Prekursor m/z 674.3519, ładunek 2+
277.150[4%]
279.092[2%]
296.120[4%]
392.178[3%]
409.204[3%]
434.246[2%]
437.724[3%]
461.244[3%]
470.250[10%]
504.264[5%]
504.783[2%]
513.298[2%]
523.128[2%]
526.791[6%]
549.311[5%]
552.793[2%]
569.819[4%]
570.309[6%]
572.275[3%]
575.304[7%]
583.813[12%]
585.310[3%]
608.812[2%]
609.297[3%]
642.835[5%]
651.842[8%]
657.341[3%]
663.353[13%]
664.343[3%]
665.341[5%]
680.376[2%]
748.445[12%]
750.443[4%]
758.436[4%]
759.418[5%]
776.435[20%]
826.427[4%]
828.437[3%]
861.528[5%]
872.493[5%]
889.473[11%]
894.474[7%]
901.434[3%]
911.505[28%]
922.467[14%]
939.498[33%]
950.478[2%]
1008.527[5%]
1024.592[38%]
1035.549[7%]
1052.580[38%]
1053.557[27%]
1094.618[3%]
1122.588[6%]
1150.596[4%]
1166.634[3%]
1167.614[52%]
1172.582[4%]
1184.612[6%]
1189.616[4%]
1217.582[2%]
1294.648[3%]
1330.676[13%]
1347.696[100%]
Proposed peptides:
#1 RTKYNLYLNY | 99%
Modified residues: none | Chemical formula: C63H94N16O17 | Theoretical neutral mass: 1346.6983 Da | Precursor mass error: -6.7 ppm | From protein: Something about silencing protein 10 (UTP3, Q9NQZ2) | Measured neutral mass: 1346.689 Da | Residues whose order the peaks leave open: R1-Y4
What each peak is: 279.092 (y2-NH3); 296.120 (y2); 392.178 (y3-NH3); 409.204 (y3); 461.244 (b7-H2O 2+); 470.250 (b7 2+); 526.791 (b8 2+); 549.311 (b4); 572.275 (y4); 575.304 (b9-NH3 2+); 583.813 (b9 2+); 663.353 (b5); 665.341 (prec-H2O 2+); 748.445 (a6); 758.436 (b6-H2O); 759.418 (b6-NH3); 776.435 (b6); 911.505 (a7); 922.467 (b7-NH3); 939.498 (b7); 1024.592 (a8); 1035.549 (b8-NH3); 1052.580 (b8); 1166.634 (b9); 1347.696 (prec)

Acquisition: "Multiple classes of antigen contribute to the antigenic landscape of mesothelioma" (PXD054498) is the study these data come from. Species: Homo sapiens. Conditions of this sample: material: pleural effusion cells; clinical group: epithelioid malignant pleural mesothelioma; extract: HLA class I peptides (W6/32 immunoprecipitation). Undigested sample; no protease applied. Instrument = Bruker Daltonics timsTOF series.